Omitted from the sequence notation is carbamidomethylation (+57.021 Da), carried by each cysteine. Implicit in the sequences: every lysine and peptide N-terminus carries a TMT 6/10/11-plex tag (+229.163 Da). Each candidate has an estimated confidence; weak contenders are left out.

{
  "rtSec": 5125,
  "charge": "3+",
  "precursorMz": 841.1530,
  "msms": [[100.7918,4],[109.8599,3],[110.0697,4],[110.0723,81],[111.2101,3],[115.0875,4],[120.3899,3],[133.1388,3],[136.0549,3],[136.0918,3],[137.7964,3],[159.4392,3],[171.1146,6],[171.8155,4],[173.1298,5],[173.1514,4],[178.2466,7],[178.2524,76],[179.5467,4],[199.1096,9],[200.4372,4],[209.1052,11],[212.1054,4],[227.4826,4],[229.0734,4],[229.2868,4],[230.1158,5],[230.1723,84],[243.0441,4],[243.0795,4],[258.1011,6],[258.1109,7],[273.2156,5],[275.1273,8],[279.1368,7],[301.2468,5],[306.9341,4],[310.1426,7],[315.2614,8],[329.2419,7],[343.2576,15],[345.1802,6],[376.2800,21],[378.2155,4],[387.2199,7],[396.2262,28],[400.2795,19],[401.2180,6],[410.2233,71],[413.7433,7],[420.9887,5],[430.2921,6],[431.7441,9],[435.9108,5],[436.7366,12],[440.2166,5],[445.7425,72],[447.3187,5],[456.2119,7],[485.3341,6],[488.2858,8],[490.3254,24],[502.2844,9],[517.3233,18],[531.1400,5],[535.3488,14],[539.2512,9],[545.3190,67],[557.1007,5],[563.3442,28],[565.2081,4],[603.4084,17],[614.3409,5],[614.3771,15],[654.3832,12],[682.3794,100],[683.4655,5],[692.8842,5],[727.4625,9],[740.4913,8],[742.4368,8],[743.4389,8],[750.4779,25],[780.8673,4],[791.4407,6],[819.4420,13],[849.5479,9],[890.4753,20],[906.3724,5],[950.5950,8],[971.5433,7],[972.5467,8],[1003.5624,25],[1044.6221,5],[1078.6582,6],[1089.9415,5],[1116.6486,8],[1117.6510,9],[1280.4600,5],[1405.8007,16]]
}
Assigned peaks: 376.2800 (y(1)) | 490.3254 (y(2)) | 603.4084 (y(3)) | 750.4779 (y(4)) | 849.5479 (y(5)) | 950.5950 (y(6)) | 1078.6582 (y(7)) | 1405.8007 (y(10)) | 329.2419 (b(1)) | 430.2921 (b(2)) | 545.3190 (b(3)) | 682.3794 (b(4)) | 819.4420 (b(5)) | 410.2233 (b(5)++) | 890.4753 (b(6)) | 445.7425 (b(6)++) | 1003.5624 (b(7)) | 502.2844 (b(7)++) | 1116.6486 (b(8)) | 401.2180 (b(5)-H2O++) | 436.7366 (b(6)-H2O++) | 301.2468 (a(1)) | 517.3233 (a(3)) | 654.3832 (a(4)) | 791.4407 (a(5)) | 171.1146 (int(PT-CO)) | 199.1096 (int(PT)) | 209.1052 (int(HA)) | 212.1054 (int(QT-H2O)) | 230.1158 (int(QT)) | 258.1109 (int(EQ)) | 275.1273 (int(HH)) | 456.2119 (int(PTEQ)) | 110.0723 (H immonium) | 230.1723 (tag ion) | 1117.6510 (b(8) 13C)
Best match: VTDHHAIIPTEQTVFLNK - 99%
Chemical formula: C109[13C]8H187N27[15N]2O32; Precursor mass error: +10.5 ppm; Intensity explained: 62%; Protein match: DNA topoisomerase 3 (topB, B8FZ29); Protein's organism: Desulfitobacterium hafniense; Precursor neutral mass: 2520.437 Da; Residues the ladder does not order: P9-E11

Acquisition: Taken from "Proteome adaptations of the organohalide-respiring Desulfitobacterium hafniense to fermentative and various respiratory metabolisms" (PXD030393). Material from Desulfitobacterium hafniense DCB-2 was analysed. Sample conditions: strain: DCB-2; material: cells; extract: OFF-Gel peptide fraction; fraction: 07. Digest: trypsin. Fragment spectra were generated by HCD and measured on Orbitrap Fusion Lumos.